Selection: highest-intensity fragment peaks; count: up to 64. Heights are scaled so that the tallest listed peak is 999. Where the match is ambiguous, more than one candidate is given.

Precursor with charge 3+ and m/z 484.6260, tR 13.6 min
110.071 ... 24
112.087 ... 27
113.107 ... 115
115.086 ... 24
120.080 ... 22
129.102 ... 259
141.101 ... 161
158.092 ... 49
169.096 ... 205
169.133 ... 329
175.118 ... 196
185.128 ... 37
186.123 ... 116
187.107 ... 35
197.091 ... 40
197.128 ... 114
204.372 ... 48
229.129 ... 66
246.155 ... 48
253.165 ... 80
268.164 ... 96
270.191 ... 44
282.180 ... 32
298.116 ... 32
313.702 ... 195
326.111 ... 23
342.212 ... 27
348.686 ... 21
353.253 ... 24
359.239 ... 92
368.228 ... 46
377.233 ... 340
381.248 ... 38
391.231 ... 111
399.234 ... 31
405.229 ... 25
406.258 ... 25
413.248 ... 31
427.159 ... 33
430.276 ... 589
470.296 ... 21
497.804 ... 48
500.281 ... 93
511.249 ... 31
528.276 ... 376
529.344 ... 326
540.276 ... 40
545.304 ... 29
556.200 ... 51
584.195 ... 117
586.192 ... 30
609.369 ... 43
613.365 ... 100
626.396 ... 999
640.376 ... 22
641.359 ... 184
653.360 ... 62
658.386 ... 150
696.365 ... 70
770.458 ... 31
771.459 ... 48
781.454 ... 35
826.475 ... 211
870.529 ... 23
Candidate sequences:
- LREELK(cam)PVALAR, probability 90%
Chemical formula: C64H114N20O18
Intensity explained: 64%
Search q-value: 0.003
Protein match: Lipoamide acyltransferase component of branched-chain alpha-keto acid dehydrogenase complex, mitochondrial (Dbt, P53395)
Location: 290-301
Protein's organism: Mus musculus
Measured neutral mass: 1450.856 Da
Residues the ladder does not order: L1-R2
Assigned peaks: 175.118 = y1 | 246.155 = y2 | 359.239 = y3 | 430.276 = y4 | 529.344 = y5 | 626.396 = y6 | 313.702 = y6^2+ | 406.258 = y7^2+ | 270.191 = b2 | 399.234 = b3 | 528.276 = b4 | 641.359 = b5 | 826.475 = b6 | 158.092 = y1-NH3 | 229.129 = y2-NH3 | 342.212 = y3-NH3 | 413.248 = y4-NH3 | 609.369 = y6-NH3 | 253.165 = b2-NH3 | 511.249 = b4-NH3 | 405.229 = b6-NH3^2+ | 500.281 = a4 | 613.365 = a5 | 169.133 = int(PV-CO) | 185.128 = int(AL) | 197.128 = int(PV) | 268.164 = int(PVA) | 381.248 = int(PVAL) | 112.087 = imm. R-NH3

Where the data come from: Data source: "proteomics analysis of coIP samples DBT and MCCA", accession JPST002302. Organism(s): Mus musculus. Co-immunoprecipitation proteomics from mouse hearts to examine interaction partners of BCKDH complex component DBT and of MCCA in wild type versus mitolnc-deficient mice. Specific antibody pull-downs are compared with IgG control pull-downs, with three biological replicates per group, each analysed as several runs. Conditions of this sample: genotype: wild type; treatment: anti-DBT antibody pull-down. The peptides result from digestion with trypsin. Run on Q Exactive, fragmented with HCD.